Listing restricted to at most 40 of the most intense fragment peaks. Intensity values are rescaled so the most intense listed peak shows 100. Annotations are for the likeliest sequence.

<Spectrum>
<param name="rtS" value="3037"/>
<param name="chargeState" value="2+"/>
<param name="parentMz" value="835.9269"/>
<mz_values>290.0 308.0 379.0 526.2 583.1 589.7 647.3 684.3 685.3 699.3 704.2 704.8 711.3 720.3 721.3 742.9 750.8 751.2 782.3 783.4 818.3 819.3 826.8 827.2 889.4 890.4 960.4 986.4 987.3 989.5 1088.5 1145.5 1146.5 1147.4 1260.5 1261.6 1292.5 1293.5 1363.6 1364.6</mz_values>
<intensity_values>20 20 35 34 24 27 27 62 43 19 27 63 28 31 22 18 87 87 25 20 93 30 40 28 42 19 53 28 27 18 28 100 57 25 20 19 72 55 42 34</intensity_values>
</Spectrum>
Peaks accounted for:
mz,ion
889.4,y9
960.4,y10 +A
1088.5,y11 +Q
1145.5,y12 +G
1292.5,y13 +F
1363.6,y14 +A
751.2,y15 2+ +H
308.0,b3 +GIH
379.0,b4 +A
526.2,b5 +F
583.1,b6 +G
711.3,b7 +Q
782.3,b8 +A
290.0,b3-H2O
826.8,p-H2O 2+
890.4,y9 13C
1146.5,y12 13C
1293.5,y13 13C
1364.6,y14 13C
Ranked matches:
  GIHAFGQASDMIAAGPK (highly likely)
PTMs: none
Chemical formula: C73H115N21O22S
Precursor error: +8.7 ppm
Share of listed intensity explained: 53%
Bond coverage: 7 of 16
Neutral mass: 1669.839 Da
Order not fixed by the main ion series: G1-I2, S9-K17

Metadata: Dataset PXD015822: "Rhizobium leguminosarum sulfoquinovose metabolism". This sample is of Rhizobium cf. leguminosarum origin. The study examines how Rhizobium leguminosarum metabolises sulfoquinovose by comparing whole-cell proteomes of cultures grown with and without sulfoquinovose. Five biological replicates per growth condition were analysed by label-free quantification. Sample details: material: whole cell lysate; treatment: sulfoquinovose. Protease used: trypsin. Instrument = LTQ Orbitrap Elite; fragmentation = CID. The fragment scans are low resolution (about ±0.5 m/z).